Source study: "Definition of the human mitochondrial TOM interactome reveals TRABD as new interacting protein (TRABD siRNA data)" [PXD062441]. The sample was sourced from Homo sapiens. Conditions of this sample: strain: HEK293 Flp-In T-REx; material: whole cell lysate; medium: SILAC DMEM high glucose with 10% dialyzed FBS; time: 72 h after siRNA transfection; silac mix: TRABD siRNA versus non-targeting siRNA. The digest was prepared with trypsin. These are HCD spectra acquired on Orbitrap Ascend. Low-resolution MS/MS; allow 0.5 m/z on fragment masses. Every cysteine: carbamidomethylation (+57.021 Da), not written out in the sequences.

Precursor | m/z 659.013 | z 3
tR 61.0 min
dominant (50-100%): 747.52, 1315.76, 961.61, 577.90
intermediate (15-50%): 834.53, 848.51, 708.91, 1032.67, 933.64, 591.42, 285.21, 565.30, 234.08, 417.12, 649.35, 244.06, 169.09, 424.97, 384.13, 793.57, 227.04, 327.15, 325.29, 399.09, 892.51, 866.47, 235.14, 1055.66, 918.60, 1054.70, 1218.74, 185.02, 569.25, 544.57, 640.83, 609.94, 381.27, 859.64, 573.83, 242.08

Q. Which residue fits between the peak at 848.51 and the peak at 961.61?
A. It works out to 113.10, which fits leucine or isoleucine (L/I) (residue mass 113.08).

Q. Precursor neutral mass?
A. It is 1974.017 Da, since (m/z − 1.00728) × 3 gives that value.

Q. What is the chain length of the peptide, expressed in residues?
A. Residue count: 19.

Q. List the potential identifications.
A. DQPAFTPSGILTPHALGSR[+10.0083]
ID confidence: very strong
Other candidates: none close

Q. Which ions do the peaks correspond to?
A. y1 at 185.02, b2-NH3 at 227.04, b2 at 244.06, a4 at 384.13, y8++ at 424.97, y12++ at 609.94, y14++ at 708.91, y7 at 747.52, y8 at 848.51, y17++ at 866.47, y9 at 961.61, y12 at 1218.74, y13 at 1315.76

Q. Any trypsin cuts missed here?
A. No site was missed.

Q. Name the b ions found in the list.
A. b2.

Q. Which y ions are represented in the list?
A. y1, y7, y8, y9, y12, y13, y14 and y17.